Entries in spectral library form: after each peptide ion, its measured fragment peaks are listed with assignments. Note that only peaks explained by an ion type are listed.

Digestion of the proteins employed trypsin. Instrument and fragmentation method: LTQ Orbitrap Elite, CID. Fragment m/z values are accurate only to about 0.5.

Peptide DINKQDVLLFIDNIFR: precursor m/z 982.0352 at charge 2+
1) 471.33 | 7 <b4>
2) 549.35 | 49 <y4>
3) 550.38 | 10 <y4 M+1>
4) 581.52 | 7 <b5-H2O>
5) 582.39 | 8 <b5-NH3>
6) 599.37 | 13 <b5>
7) 664.44 | 32 <y5>
8) 665.37 | 8 <y5 M+1>
9) 697.42 | 13 <b6-NH3>
10) 714.47 | 19 <b6>
11) 715.57 | 5 <b6 M+1>
12) 777.52 | 46 <y6>
13) 778.52 | 19 <y6 M+1>
14) 796.51 | 11 <b7-NH3>
15) 811.32 | 41 <y13²⁺>
16) 813.50 | 19 <b7>
17) 867.99 | 24 <y14²⁺>
18) 909.65 | 8 <b8-NH3>
19) 924.56 | 100 <y7>
20) 925.44 | 63 <y7 M+1>
21) 1011.60 | 5 <a9>
22) 1021.70 | 9 <b9-H2O>
23) 1037.67 | 68 <y8>
24) 1038.72 | 37 <y8 M+1>
25) 1039.67 | 25 <b9>
26) 1040.68 | 9 <b9 M+1>
27) 1150.75 | 74 <y9>
28) 1151.72 | 42 <y9 M+1>
29) 1186.71 | 14 <b10>
30) 1187.81 | 10 <b10 M+1>
31) 1249.82 | 33 <y10>
32) 1250.86 | 23 <y10 M+1>
33) 1299.79 | 12 <b11>
34) 1300.95 | 8 <b11 M+1>
35) 1364.92 | 66 <y11>
36) 1365.88 | 35 <y11 M+1>
37) 1414.84 | 16 <b12>
38) 1415.86 | 9 <b12 M+1>
39) 1475.84 | 10 <y12-NH3>
40) 1476.92 | 11 <y12-NH3 M+1>
41) 1492.88 | 53 <y12>
42) 1493.86 | 36 <y12 M+1>
43) 1641.82 | 6 <b14>
Posterior probability: 0.98